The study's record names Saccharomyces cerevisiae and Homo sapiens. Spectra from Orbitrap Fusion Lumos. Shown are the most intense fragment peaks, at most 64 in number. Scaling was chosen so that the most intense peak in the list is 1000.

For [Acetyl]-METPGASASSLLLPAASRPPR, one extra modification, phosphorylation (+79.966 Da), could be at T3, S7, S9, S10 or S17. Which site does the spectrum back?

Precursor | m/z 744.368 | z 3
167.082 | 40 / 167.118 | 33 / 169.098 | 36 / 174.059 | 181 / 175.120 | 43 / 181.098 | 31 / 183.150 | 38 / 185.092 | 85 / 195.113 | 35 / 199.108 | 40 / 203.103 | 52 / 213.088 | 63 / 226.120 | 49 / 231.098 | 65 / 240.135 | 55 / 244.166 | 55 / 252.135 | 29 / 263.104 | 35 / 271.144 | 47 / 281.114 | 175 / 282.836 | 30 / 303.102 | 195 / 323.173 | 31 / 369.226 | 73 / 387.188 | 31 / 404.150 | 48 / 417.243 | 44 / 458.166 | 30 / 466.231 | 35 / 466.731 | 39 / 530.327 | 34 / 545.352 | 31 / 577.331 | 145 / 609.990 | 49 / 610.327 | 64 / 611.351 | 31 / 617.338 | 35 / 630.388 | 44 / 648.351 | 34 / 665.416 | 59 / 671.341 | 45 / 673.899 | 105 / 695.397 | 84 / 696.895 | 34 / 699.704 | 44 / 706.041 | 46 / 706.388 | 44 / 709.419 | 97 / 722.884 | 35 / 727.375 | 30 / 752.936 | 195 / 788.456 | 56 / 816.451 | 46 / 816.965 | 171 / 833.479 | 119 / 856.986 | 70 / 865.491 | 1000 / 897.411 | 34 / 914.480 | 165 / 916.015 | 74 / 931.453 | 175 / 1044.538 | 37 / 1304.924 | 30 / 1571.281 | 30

Fits S17, not S10: y8^2 at 466.231 and y9 at 1044.538. When tested against y8^2 at 466.231 and y9 at 1044.538, the placement at S17 holds and the placement at S9 does not. ion(s): y8^2 at 466.231, y13^2 at 722.884 and y9 at 1044.538 | fits: S17 | does not fit: S7. Result: site S17, [Acetyl]-METPGASASSLLLPAAS[Phospho]RPPR.

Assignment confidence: very high
Matched peaks: [(175.120, "y1"), (369.226, "y3"), (931.453, "y8"), (466.231, "y8^2"), (1044.538, "y9"), (722.884, "y13^2"), (914.480, "y18^2"), (609.990, "y18^3"), (174.059, "b1"), (303.102, "b2"), (404.150, "b3"), (833.479, "y8-H3PO4"), (417.243, "y8-H3PO4^2"), (530.327, "y10-H3PO4^2"), (630.388, "y12-H3PO4^2"), (673.899, "y13-H3PO4^2"), (709.419, "y14-H3PO4^2"), (752.936, "y15-H3PO4^2"), (788.456, "y16-H3PO4^2"), (816.965, "y17-H3PO4^2"), (865.491, "y18-H3PO4^2"), (916.015, "y19-H3PO4^2"), (167.118, "int PP-CO"), (169.098, "int PA"), (181.098, "int TP-H2O"), (195.113, "int PP"), (199.108, "int TP"), (203.103, "int ET-CO"), (213.088, "int ET-H2O"), (226.120, "int PGA"), (231.098, "int ET"), (240.135, "int PAA"), (466.731, "y8^2+i"), (610.327, "y18^3+i")]